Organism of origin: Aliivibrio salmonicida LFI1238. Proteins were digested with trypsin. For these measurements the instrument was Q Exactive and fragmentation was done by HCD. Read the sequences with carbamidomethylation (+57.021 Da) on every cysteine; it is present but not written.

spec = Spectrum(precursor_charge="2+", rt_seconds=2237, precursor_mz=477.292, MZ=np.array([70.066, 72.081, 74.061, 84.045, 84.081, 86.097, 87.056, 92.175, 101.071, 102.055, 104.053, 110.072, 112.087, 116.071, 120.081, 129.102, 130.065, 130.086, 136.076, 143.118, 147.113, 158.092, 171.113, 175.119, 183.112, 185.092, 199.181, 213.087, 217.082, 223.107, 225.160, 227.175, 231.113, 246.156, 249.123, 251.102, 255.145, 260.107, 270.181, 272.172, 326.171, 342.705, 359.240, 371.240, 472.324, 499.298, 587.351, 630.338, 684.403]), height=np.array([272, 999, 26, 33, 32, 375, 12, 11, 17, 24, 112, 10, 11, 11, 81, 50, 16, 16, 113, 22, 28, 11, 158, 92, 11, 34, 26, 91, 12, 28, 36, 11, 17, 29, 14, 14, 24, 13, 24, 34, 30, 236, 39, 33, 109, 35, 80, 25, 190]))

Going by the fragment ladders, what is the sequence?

A neutral mass of 952.569 Da follows from the precursor at m/z 477.292 with charge 2+.

y series (read from the C-terminus; start 19.018, water plus a proton):
y1 175.119: +156.101 = R
y2 246.156: +71.037 = A
y3 359.240: +113.084 = L/I
y4 472.324: +113.084 = L/I
y5 587.351: +115.027 = D
y6 684.403: +97.052 = P
Delta mass, final y ion to intact peptide (MH+): 269.17 = a gap consistent with L/I + R

Reading from the N-terminal end, the b series starts at a proton (1.007):
b2 171.113: +170.106 = a gap consistent with A + V, or G + L/I
b3 270.181: +99.068 = V

What the steps support is [170.106]VPDLLAR; they leave the rest open. L stands for leucine or isoleucine, which have the same mass.

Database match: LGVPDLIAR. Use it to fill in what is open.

170.106: LG, 170.106 by calculation
Peptide mass: 952.571 Da (calculated).

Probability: 0.99
Assigned peaks: 175.119 [y1], 246.156 [y2], 359.240 [y3], 472.324 [y4], 587.351 [y5], 684.403 [y6], 342.705 [y6++], 171.113 [b2], 270.181 [b3], 158.092 [y1-NH3], 143.118 [a2], 185.092 [internal PD-CO], 199.181 [internal LI-CO], 213.087 [internal PD], 227.175 [internal LI], 326.171 [internal PDL], 70.066 [P immonium], 72.081 [V immonium], 86.097 [L/I immonium], 112.087 [R-NH3 immonium]